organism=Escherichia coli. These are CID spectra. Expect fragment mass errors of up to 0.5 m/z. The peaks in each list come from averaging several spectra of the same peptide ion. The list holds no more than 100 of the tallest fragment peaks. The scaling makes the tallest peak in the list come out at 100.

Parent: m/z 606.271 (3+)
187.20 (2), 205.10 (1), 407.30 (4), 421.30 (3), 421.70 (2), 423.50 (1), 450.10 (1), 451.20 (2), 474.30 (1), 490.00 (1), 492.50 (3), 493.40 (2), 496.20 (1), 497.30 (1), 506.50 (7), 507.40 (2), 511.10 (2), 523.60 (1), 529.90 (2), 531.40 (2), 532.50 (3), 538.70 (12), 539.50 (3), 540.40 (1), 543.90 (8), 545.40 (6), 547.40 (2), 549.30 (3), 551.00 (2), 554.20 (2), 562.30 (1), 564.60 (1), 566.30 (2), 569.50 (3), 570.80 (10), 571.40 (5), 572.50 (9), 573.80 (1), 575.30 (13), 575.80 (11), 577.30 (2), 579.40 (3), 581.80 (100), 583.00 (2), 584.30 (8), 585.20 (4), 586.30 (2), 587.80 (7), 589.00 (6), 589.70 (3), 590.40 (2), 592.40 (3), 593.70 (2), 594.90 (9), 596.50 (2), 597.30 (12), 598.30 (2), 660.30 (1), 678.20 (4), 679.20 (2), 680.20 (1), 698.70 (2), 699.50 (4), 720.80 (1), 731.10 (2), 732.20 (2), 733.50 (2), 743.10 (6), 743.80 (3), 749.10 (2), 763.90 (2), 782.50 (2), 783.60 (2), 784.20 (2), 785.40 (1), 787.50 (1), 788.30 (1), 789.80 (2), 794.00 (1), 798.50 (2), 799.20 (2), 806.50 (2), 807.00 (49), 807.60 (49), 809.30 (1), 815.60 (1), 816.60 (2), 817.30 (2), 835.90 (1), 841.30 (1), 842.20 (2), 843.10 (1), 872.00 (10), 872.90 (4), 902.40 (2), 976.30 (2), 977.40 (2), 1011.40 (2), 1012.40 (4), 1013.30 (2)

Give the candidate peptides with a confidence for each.
1. FPEHC[Carbamidomethyl]GIGIKPC[Carbamidomethyl]SEEG (99%)

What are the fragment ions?
807.00 → b14^2+
538.70 → b14^3+
545.40 → y10^2+
678.20 → y6
1011.40 → b9

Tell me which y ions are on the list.
y6 and y10.

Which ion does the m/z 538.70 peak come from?
The annotation at m/z 538.70 is b14^3+, which stands for the first 14 residues (FPEHCGIGIKPCSE), charge 3+.

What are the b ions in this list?
b9 and b14.

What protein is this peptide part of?
Isocitrate dehydrogenase [NADP] (icd, P08200), residues 190 to 205.